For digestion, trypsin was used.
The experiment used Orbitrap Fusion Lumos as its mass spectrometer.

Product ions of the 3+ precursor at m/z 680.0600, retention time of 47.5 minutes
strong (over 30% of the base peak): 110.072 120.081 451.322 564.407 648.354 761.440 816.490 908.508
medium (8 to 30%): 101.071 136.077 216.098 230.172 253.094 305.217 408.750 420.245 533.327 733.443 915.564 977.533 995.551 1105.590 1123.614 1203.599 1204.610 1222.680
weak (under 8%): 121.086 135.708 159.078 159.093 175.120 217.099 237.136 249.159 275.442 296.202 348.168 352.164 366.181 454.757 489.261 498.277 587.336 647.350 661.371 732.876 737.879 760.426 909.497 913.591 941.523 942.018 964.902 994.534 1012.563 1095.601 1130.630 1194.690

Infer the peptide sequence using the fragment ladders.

For precursor m/z 680.0600 and charge 3+: neutral mass 2037.158 Da.

y ladder, read from the C-terminal end, beginning with water plus a proton (19.018):
y1 451.322: +432.304 = K(+304.21)
y2 564.407: +113.085 = L/I
y4 816.490: +252.083 = possibly D + H
y5 915.564: +99.074 = V
Whole peptide (MH+) minus the last y ion: 1122.60 = a gap, not read here

b ladder, starting at 1.007 for a proton, read from the N-terminus:
b1 420.245: +419.238 = D with the terminal +304.21
b2 533.327: +113.082 = L/I
b3 648.354: +115.027 = D
b4 761.440: +113.086 = L/I
b5 908.508: +147.068 = F
b6 995.551: +87.043 = S
b7 1123.614: +128.063 = Q
b8 1222.680: +99.066 = V

Result: (+304.21)-DLDLFSQV[252.083 Da]LK(+304.21), incomplete where a mass is shown. Each L may be isoleucine.

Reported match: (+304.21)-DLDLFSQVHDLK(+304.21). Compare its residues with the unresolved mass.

252.083 = HD (calculated 252.086)
The whole peptide comes to 2037.139 Da, against 2037.158 measured.

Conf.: very strong
Annotation: 451.322 = y1 +K(+304.21) | 564.407 = y2 +L | 816.490 = y4 +HD | 408.750 = y4^2 | 915.564 = y5 +V | 420.245 = b1 +(+304.21)-D | 533.327 = b2 +L | 648.354 = b3 +D | 761.440 = b4 +L | 908.508 = b5 +F | 995.551 = b6 +S | 1123.614 = b7 +Q | 1222.680 = b8 +V | 737.879 = b10^2 +HD | 977.533 = b6-H2O | 1105.590 = b7-H2O | 733.443 = a4 | 1095.601 = a7 | 216.098 = internal SQ | 237.136 = internal VH | 253.094 = internal HD | 352.164 = internal VHD | 366.181 = internal HDL | 101.071 = Imm-Q | 110.072 = Imm-H | 120.081 = Imm-F | 305.217 = whole tag | 121.086 = Imm-F isotope